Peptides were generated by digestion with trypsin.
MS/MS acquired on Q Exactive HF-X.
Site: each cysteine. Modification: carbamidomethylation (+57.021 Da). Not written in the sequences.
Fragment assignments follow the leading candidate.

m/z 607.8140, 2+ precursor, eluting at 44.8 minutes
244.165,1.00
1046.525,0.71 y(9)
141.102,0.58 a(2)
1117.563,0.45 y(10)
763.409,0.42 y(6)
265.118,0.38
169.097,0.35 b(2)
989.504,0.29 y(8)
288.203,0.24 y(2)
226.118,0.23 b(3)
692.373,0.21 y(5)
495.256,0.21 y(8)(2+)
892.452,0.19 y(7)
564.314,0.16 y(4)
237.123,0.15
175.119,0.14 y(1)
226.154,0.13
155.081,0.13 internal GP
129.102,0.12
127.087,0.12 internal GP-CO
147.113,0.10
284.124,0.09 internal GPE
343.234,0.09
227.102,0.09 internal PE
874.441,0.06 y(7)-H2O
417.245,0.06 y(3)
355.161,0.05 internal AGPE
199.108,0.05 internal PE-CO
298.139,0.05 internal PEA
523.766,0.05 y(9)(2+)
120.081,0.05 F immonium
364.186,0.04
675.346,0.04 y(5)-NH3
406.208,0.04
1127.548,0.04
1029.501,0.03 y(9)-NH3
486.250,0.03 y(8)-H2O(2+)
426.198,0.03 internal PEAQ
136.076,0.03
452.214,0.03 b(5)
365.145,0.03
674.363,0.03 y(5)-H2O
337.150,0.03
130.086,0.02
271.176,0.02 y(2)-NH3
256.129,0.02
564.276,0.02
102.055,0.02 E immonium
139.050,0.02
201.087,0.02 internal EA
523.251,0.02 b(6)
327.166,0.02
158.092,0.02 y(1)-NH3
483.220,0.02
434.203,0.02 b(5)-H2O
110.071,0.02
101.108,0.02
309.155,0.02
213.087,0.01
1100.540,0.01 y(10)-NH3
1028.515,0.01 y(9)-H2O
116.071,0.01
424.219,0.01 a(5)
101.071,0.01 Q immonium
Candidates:
1) PAGPEAQFELR - 99%
Modified residues: none
Molecular formula: C54H83N15O17
Theoretical neutral mass: 1213.6091 Da
Matched intensity: 69%
Bond coverage: 10 of 10
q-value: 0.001
Peptide ends: one end was not made by the enzyme
Order not fixed by the main ion series: none